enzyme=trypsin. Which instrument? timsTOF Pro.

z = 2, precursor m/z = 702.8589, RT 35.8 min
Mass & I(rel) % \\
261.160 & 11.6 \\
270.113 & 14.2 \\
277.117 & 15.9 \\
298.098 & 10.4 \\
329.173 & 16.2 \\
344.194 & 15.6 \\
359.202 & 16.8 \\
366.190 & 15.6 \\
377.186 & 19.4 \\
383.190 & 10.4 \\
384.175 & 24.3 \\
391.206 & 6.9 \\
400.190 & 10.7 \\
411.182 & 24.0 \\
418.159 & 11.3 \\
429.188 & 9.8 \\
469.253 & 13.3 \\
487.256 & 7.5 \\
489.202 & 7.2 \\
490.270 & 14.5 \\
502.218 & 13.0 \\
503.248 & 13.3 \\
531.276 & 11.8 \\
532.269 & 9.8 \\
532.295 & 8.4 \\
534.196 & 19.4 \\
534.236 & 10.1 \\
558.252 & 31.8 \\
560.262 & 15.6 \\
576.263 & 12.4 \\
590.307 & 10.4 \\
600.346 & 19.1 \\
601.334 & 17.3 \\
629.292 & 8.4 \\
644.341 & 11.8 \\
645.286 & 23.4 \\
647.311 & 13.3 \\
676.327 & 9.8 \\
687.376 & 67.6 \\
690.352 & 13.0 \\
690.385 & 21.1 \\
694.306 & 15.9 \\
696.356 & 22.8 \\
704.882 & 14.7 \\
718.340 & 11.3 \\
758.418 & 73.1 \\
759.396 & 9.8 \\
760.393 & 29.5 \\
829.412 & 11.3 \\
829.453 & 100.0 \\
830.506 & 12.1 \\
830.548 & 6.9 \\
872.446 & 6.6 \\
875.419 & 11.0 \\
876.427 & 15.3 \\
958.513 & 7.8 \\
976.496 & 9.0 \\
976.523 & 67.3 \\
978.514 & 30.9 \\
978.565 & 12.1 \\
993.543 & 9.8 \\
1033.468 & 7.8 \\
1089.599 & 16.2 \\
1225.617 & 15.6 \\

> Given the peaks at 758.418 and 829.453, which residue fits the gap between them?
Observed 71.035, residue mass 71.037, matched to alanine (A).

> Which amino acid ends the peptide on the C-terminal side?
That is arginine (R).

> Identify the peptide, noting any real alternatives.
1. EGELFAASLQSPR - 99%

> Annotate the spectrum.
y3+ (359.20) | y4+ (487.26) | y5+ (600.35) | y6+ (687.38) | y6++ (344.19) | y7+ (758.42) | y8+ (829.45) | y9+ (976.52) | y10+ (1089.60) | b5+ (576.26) | b6+ (647.31) | b7+ (718.34) | y4-H2O+ (469.25) | y9-H2O+ (958.51) | b3-H2O+ (298.10) | b4-H2O+ (411.18) | b5-H2O+ (558.25) | b6-H2O+ (629.29) | internal LF (261.16)